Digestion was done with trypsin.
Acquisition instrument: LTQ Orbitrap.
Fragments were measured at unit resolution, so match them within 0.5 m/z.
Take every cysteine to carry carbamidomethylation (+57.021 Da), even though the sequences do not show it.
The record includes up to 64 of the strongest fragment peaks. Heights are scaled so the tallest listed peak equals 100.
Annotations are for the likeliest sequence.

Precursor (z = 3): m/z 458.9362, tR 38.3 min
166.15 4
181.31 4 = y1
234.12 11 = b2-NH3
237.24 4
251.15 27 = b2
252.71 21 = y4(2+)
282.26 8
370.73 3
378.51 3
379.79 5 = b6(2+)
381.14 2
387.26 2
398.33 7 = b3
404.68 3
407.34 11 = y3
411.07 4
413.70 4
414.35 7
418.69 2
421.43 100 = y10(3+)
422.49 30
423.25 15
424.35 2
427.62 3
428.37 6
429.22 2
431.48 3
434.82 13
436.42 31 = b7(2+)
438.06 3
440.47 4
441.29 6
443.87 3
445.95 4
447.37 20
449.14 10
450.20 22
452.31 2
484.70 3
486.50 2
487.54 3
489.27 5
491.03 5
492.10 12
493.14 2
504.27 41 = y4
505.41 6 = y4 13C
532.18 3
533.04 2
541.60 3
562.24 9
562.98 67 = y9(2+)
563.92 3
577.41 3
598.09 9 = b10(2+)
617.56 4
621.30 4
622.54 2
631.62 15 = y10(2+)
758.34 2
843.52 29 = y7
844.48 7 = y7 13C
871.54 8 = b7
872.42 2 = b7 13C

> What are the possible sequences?
* IHFK(+6)PELPPER(+6) (near certain, 99%)

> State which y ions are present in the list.
y1, y3, y4, y7, y9 and y10.

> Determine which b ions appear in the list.
b2, b3, b6, b7 and b10.

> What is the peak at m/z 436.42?
m/z 436.42 is assigned as b7(2+), that is, the first 7 residues (IHFKPEL), charge 2+.